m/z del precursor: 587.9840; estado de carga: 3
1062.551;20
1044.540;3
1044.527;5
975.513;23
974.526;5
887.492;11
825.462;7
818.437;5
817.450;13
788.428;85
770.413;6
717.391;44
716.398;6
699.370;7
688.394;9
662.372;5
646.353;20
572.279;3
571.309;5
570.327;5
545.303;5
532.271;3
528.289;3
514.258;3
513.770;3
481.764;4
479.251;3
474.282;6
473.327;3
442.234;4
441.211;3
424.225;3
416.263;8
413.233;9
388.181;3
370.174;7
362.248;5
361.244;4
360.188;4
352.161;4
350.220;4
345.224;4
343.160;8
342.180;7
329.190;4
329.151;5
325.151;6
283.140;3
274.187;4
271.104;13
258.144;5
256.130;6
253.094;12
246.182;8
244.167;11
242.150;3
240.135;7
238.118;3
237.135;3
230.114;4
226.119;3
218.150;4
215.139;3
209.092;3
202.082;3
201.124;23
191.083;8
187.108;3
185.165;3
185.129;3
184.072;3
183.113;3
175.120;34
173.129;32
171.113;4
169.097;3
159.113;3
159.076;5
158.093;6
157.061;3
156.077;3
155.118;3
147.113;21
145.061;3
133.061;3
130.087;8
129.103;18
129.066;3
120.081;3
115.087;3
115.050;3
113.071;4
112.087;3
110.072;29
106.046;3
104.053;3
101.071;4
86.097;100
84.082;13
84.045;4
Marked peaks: immonium Q-NH3 at 84.045 | immonium L/I at 86.097 | a(1) at 101.071 | immonium R-NH3 at 112.087 | immonium F at 120.081 | y(1)-NH3 at 158.093 | y(1) at 175.120 | y(2) at 274.187 | b(3)-NH3 at 325.151 | b(3) at 342.180 | y(3) at 345.224 | b(8)-NH3++ at 479.251 | b(10)-NH3++ at 572.279 | y(6) at 717.391 | y(7)-H2O at 770.413 | y(7) at 788.428 | y(14)++ at 817.450
Assignment: QNVRDFTLADTRAVR
Probability correct: 45%
Other contenders: anything else (confidence 55%)

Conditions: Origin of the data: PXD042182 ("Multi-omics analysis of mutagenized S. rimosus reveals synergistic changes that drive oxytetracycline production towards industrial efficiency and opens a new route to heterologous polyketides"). The biological material was derived from Streptomyces rimosus subsp. rimosus. The proteins were cleaved with trypsin. Analysis was carried out on Q Exactive HF. Fragment m/z values are singly charged equivalents where a charge could be assigned, and as recorded otherwise.